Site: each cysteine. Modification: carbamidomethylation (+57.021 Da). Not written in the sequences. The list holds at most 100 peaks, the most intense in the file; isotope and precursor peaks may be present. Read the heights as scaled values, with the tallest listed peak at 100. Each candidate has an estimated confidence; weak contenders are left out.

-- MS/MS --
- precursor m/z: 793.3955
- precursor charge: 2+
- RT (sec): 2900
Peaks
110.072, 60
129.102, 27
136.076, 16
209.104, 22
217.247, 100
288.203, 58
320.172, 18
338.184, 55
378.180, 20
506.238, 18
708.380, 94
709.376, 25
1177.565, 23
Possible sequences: {"TVHAEMNALIQCAK": "probable"}
Mass error: +0.8 ppm
Cleavages seen: 4 of 13
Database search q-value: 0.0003
Source protein: Competence protein ComE (IGS65_009210, A0AAX1K251)
Species: Streptococcus mutans
Order not fixed by the main ion series: T1-H3, E5-I10, C12-K14
Assigned peaks: 110.072 immonium H; 338.184 b3; 129.102 y1-H2O; 1177.565 y10; 378.180 y3; 506.238 y4; 320.172 b3-H2O

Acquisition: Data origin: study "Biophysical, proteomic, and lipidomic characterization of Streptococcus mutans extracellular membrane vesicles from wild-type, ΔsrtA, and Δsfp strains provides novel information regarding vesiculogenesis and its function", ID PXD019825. Species sampled: Streptococcus mutans serotype C. Sample conditions: material: cytoplasmic membrane; medium: Terleckyj defined medium; genotype: sfp deletion. Protease used: trypsin. Source instrument: Q Exactive HF.